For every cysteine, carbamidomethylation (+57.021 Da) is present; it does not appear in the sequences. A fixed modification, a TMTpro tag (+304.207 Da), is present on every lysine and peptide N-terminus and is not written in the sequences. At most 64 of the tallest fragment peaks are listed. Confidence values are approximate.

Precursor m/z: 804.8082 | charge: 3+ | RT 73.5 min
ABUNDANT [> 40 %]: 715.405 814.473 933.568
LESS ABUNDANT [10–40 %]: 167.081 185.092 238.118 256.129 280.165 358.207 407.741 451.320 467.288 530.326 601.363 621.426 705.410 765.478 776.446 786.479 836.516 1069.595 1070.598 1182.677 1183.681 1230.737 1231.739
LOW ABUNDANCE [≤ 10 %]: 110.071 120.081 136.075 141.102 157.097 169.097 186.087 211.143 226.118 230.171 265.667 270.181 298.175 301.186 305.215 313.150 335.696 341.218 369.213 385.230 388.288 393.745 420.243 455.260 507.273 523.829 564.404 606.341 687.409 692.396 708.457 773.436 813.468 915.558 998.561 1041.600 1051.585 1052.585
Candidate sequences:
* PQANVPSALPSLPAGSGLK (firm)
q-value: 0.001
Protein: Craniofacial development protein 1 (CFDP1, Q9UEE9)
Taxon: Homo sapiens
Residues the ladder does not order: P1-Q2, P6-S7, P10-S11
Assigned peaks: 141.102 int. PA-CO; 157.097 int. PS-CO; 167.081 int. PS-H2O; 169.097 int. PA; 185.092 int. PS; 186.087 int. AN; 211.143 int. LP; 226.118 int. PAG; 238.118 int. PSA-H2O; 256.129 int. PSA; 280.165 int. LPS-H2O; 298.175 int. LPS; 305.215 tag ion; 313.150 int. PAGS; 369.213 int. PSAL; 451.320 y1; 467.288 y7²⁺; 523.829 y8²⁺; 530.326 b2; 564.404 y2; 601.363 b3; 621.426 y3; 687.409 a4; 708.457 y4; 715.405 b4; 765.478 y5; 786.479 a5; 814.473 b5; 836.516 y6; 915.558 y7-H2O; 933.568 y7; 998.561 b7; 1041.600 a8; 1051.585 b8-H2O; 1069.595 b8; 1070.598 b8 M+1; 1182.677 b9; 1183.681 b9 M+1; 1230.737 y10; 1231.739 y10 M+1

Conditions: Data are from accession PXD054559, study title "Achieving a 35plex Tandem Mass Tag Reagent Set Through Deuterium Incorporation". Sample organism: Homo sapiens. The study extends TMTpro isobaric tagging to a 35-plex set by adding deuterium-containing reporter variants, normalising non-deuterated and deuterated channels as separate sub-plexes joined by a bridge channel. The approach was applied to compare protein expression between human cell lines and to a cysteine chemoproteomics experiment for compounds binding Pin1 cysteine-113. Digestion was done with trypsin. These are HCD spectra.